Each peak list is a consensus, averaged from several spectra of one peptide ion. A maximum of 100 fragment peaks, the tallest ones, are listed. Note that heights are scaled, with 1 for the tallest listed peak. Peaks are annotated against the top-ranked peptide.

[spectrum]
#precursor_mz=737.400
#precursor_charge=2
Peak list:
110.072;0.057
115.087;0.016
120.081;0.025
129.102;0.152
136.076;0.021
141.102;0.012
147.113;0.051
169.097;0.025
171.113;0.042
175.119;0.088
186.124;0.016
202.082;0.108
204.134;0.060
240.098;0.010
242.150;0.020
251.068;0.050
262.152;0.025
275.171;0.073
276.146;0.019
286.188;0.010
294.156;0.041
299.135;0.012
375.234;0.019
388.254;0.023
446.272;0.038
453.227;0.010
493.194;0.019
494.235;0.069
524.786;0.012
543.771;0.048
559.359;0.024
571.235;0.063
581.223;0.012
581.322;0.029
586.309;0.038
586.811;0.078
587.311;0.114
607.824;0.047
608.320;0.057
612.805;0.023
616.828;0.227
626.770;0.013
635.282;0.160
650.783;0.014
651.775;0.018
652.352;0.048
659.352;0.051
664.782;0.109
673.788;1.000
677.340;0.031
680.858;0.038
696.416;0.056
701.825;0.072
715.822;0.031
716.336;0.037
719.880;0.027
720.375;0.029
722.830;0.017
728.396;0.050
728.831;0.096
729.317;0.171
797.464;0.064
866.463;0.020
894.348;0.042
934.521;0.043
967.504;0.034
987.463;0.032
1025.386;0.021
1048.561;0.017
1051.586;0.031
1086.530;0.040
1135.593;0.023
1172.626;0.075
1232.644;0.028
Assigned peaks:
175.119 → y1+
262.152 → y2+
375.234 → y3+
446.272 → y4+
559.359 → y5+
696.416 → y6+
797.464 → y7+
934.521 → y8+
1048.561 → y9+
524.786 → y9++
1135.593 → y10+
1232.644 → y11+
616.828 → y11++
652.352 → y12++
680.858 → y13++
171.113 → b2+
242.150 → b3+
677.340 → b7+
607.824 → y11-H2O++
608.320 → y11-NH3++
728.396 → precursor-H2O++
299.135 → int. PSN
110.072 → immonium H
Hits:
1. LGAPSNHTHLALSR (prob. 99%)
Mods: none
Chemical formula: C63H104N22O19
Monoisotopic mass: 1472.7848 Da
Intensity explained: 24%

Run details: Material from Escherichia coli was analysed. Fragment ions were generated by HCD.